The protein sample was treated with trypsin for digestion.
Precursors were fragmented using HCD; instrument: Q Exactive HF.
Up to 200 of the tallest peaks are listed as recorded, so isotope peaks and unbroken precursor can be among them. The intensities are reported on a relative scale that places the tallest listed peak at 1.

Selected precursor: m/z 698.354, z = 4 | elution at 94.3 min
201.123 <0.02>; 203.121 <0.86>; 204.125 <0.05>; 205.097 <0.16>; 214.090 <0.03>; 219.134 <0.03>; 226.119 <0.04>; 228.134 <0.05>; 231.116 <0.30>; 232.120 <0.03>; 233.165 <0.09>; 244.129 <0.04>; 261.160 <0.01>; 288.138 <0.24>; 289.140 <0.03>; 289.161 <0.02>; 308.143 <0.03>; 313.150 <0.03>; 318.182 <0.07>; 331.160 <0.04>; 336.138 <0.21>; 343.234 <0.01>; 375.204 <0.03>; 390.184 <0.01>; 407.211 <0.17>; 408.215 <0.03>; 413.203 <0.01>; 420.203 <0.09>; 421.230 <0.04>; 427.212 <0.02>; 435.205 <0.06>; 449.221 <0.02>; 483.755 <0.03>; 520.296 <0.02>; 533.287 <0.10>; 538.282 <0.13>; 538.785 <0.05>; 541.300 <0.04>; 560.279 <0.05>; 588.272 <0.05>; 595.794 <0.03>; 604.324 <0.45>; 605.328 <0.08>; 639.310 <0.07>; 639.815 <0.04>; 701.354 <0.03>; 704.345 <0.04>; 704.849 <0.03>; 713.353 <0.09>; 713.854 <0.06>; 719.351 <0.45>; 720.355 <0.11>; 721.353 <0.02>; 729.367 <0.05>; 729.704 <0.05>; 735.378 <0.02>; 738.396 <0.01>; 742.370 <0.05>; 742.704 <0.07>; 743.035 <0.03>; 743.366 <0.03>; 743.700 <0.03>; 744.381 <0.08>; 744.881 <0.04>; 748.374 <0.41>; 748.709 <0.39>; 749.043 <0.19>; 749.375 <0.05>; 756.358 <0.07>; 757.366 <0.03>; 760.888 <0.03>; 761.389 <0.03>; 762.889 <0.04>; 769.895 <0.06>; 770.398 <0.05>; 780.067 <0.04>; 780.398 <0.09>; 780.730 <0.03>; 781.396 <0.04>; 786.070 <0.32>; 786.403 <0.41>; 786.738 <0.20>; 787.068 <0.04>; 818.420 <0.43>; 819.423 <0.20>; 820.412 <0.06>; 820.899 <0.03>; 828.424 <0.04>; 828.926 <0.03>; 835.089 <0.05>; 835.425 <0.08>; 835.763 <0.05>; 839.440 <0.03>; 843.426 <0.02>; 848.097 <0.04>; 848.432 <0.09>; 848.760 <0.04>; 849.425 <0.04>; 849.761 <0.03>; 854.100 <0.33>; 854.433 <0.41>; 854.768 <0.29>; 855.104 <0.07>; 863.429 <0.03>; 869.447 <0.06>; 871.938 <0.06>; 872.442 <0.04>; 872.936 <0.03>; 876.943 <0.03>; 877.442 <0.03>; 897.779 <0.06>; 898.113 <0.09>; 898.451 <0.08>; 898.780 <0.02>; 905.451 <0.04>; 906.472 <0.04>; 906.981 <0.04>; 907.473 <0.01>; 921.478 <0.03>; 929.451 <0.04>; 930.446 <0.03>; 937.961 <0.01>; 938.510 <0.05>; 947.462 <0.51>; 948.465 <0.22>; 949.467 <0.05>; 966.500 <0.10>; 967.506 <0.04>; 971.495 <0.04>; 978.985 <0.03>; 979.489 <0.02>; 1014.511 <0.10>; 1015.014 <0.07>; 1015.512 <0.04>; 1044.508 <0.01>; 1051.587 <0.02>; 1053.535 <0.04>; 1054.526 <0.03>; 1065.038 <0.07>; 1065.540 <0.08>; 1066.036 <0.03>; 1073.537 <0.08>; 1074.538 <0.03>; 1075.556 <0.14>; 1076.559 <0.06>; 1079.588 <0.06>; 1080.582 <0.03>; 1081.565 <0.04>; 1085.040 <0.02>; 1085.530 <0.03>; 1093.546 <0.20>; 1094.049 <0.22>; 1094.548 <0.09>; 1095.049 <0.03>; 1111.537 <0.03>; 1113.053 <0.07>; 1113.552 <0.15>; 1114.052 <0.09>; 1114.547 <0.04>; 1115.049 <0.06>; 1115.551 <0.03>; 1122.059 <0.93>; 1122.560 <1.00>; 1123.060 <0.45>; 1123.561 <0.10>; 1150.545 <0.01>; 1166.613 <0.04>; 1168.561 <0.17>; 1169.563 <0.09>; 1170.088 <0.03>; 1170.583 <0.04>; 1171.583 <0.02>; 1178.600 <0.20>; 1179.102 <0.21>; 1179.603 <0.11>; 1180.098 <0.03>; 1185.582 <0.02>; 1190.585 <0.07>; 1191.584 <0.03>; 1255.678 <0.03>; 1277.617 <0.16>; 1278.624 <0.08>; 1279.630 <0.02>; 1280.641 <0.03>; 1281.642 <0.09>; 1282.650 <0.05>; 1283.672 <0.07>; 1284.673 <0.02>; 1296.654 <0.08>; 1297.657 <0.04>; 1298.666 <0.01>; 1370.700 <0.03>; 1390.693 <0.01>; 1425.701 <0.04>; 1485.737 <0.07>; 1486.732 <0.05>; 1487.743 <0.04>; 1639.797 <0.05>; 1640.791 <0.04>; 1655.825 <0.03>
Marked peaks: none made
Sequence: no peptide assigned